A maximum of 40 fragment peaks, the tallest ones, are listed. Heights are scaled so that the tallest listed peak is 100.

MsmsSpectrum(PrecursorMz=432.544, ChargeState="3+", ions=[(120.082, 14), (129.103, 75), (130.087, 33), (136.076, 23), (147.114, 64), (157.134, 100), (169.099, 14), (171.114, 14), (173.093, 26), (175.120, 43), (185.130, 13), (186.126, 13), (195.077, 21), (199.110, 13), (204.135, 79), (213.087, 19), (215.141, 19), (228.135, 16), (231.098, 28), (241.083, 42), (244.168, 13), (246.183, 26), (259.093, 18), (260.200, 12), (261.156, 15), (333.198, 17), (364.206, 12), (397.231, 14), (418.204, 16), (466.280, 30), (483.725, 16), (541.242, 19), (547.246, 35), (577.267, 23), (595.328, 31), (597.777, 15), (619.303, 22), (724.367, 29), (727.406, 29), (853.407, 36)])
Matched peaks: 129.103: y1-H2O; 130.087: y1-NH3; 136.076: imm. Y; 147.114: y1; 157.134: a2; 185.130: b2; 418.204: y6-H2O++; 466.280: y3; 547.246: y8-H2O++; 595.328: y4; 724.367: y5; 853.407: y6
Matches:
#1 AIEEEEEYRK, very high
Modified residues: none; Calculated monoisotopic mass: 1294.6041 Da; Share of listed intensity explained: 44%; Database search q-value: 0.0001; Stretches of unproven order: A1-I2, Y8-R9

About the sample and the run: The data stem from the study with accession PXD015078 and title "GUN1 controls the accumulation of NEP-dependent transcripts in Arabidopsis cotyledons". The sample was obtained from Arabidopsis thaliana. Sample details: strain: Col-0; genotype: wild type; material: seedlings (cotyledons); treatment: lincomycin; time: 6 days after sowing; extract: soluble protein fraction. The proteins were cleaved with trypsin. Recorded on Q Exactive.